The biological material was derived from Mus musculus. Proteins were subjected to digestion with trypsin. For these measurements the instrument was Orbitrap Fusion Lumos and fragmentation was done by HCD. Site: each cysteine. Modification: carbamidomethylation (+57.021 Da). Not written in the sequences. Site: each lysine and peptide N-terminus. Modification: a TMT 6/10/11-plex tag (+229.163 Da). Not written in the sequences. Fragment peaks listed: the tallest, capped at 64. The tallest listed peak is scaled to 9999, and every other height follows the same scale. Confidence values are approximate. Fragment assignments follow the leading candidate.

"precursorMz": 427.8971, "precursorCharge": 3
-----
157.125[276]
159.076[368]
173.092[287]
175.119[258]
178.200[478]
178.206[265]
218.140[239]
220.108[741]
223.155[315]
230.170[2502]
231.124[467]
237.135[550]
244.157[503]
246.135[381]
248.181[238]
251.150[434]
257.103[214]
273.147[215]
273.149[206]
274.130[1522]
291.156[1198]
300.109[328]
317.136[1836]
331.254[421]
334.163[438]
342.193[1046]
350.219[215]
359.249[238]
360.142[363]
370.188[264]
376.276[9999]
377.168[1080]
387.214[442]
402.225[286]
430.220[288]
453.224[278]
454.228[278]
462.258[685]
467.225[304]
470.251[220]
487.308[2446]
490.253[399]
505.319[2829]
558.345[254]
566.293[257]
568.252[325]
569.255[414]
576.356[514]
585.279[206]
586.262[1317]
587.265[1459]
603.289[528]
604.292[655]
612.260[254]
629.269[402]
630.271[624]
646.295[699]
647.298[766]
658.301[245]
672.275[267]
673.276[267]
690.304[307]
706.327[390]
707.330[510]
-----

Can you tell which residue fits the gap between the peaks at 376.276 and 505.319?
The gap equals 129.043 and corresponds to glutamate (E), which has a residue mass of 129.043.

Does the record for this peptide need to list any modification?
The answer is yes: oxidation on M2.

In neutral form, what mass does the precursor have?
First m/z − 1.00728, then × 3: 1280.669 Da.

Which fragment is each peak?
* 376.276 = y1 +K
* 505.319 = y2 +E
* 576.356 = y3 +A
* 706.327 = b4
* 359.249 = y1-NH3
* 487.308 = y2-H2O
* 244.157 = y2-H2O++
* 558.345 = y3-H2O
* 230.170 = cleaved tag

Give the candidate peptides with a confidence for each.
AM(ox)EEAEK (confidence 0.90)

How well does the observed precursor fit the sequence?
The mass error is +0.5 ppm, as the calculated m/z is 427.8969.

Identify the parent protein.
Voltage-dependent calcium channel beta subunit-associated regulatory protein (Cbarp, Q66L44), residues 79 to 85.

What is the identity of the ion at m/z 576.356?
That peak, m/z 576.356, is y3: the last 3 residues (AEK), charge 1+.